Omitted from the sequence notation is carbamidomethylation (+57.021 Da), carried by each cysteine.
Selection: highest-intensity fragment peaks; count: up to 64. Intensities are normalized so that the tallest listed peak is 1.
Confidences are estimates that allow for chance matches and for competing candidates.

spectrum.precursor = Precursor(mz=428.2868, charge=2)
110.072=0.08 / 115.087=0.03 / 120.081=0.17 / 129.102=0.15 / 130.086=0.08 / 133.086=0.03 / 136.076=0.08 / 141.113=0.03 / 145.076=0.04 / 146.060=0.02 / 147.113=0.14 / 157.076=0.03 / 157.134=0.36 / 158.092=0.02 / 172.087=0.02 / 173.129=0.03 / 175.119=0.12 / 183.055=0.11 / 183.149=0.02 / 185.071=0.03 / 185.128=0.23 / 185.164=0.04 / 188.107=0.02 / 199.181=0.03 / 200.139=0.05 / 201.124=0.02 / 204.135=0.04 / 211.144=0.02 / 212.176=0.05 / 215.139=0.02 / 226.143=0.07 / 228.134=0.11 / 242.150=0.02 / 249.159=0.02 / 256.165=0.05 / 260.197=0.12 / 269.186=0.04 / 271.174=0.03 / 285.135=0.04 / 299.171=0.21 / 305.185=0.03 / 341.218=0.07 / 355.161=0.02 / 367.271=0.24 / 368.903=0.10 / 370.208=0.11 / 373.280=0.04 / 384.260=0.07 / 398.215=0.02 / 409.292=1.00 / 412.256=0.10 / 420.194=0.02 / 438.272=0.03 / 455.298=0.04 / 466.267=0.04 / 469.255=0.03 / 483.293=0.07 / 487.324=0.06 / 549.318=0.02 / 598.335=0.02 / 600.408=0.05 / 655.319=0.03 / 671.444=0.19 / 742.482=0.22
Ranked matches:
  ALALNLLK	45%
  IAALNILK	45%
Precursor neutral mass: 854.559 Da
Ion assignments, assuming the first: y1-H2O (129.102), y1-NH3 (130.086), y1 (147.113), a2 (157.134), b2 (185.128), b3 (256.165), y2 (260.197), internal ALN (299.171), internal LNL (341.218), y3 (373.280), internal LALN (412.256), a5 (455.298), b5-NH3 (466.267), b5 (483.293), y4 (487.324), y5 (600.408), y6 (671.444)

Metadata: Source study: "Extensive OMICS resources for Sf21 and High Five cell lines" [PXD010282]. Species listed for the study: Spodoptera frugiperda and Trichoplusia ni. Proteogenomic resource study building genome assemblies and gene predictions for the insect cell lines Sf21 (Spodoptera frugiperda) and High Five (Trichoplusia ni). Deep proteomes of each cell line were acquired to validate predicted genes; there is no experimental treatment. Peptides were produced with trypsin as the protease. These are deconvoluted peaks, so an ion of higher charge, the precursor included, can appear at its 1+ m/z.